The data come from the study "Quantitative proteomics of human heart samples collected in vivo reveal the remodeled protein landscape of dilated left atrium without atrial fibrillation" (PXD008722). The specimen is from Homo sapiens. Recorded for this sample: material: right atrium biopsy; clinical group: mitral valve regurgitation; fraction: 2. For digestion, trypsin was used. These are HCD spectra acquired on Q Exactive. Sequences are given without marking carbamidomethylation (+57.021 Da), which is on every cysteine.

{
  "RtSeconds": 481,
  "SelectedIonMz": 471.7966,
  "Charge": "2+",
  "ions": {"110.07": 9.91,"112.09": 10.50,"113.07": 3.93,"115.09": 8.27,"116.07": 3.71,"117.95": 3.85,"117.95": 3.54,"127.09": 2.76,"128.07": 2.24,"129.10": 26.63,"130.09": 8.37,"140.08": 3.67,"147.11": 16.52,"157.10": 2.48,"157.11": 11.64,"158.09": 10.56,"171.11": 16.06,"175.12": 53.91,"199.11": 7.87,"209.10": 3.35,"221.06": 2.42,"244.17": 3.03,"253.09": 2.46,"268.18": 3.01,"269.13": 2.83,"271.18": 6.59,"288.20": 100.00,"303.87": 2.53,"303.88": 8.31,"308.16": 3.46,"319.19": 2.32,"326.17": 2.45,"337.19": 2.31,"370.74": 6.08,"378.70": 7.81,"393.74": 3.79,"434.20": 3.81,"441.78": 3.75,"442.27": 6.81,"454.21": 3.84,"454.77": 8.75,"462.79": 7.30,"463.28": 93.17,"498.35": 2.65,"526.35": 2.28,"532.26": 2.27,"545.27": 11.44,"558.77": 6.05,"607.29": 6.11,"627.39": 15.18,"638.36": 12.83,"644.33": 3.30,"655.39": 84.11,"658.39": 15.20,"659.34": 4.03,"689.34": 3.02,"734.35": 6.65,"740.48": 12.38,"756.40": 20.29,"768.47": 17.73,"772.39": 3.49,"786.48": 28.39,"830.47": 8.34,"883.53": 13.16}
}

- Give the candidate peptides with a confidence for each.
  RKQLELR [98%]

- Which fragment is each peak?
  112.09 -> imm R-NH3; 157.11 -> y_1-H2O; 158.09 -> y_1-NH3; 175.12 -> y_1; 268.18 -> b_2-NH3; 271.18 -> y_2-NH3; 288.20 -> y_2; 319.19 -> b_5-H2O++; 393.74 -> y_6++; 462.79 -> prec-H2O++; 463.28 -> prec-NH3++; 498.35 -> a_4; 526.35 -> b_4; 627.39 -> a_5; 638.36 -> b_5-NH3; 655.39 -> b_5; 658.39 -> y_5; 740.48 -> a_6; 768.47 -> b_6; 786.48 -> y_6